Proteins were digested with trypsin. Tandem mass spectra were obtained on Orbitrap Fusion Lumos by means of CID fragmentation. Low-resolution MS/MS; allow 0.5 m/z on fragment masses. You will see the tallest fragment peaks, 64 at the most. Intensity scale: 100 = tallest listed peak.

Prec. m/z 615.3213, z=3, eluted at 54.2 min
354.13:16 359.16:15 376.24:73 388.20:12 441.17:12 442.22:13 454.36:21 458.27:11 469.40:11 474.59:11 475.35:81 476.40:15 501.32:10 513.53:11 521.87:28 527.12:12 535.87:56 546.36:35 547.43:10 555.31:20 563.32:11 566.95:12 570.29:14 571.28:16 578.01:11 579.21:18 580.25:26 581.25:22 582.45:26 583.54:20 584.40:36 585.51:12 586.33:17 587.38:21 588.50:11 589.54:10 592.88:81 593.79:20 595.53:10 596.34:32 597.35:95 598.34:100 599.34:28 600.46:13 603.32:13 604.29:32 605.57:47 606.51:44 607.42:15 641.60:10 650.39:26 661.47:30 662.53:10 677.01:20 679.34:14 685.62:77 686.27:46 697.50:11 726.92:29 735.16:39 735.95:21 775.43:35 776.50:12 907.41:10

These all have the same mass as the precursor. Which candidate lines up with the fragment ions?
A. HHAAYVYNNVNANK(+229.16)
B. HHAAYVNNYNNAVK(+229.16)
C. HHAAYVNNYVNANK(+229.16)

Answer: B

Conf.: secure
Annotated peaks: 376.24 = y1 +K(+229.16); 475.35 = y2 +V; 546.36 = y3 +A; 580.25 = b5; 679.34 = b6 +V; 907.41 = b8 +NN; 454.36 = b8++; 535.87 = b9++ +Y; 592.88 = b10++ +N; 685.62 = b12++ +NA; 735.16 = b13++ +V; 476.40 = y2 M+1; 547.43 = y3 M+1